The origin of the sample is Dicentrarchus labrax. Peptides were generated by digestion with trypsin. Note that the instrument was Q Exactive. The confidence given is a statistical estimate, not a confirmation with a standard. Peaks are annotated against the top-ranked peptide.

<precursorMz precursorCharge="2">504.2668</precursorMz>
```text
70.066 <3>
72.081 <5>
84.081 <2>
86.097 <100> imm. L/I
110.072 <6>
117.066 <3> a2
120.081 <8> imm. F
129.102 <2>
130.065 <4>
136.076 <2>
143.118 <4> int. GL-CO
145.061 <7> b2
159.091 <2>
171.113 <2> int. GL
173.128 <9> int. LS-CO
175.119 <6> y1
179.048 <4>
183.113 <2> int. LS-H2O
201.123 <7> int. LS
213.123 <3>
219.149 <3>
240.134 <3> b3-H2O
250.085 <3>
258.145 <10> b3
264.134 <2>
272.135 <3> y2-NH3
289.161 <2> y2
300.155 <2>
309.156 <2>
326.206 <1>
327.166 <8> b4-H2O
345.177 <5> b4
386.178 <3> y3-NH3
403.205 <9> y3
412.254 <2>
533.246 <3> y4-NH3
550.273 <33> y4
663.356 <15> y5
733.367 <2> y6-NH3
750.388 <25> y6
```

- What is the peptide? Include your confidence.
  * SGLSLFNNR (confidence 99%)

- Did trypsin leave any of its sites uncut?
  Missed sites: 0.

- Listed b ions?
  b2, b3 and b4.

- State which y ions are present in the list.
  y1, y2, y3, y4, y5 and y6.

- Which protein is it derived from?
  Pyrroline-5-carboxylate reductase (pycr1b, A0A8C4GR59), residues 322 to 330.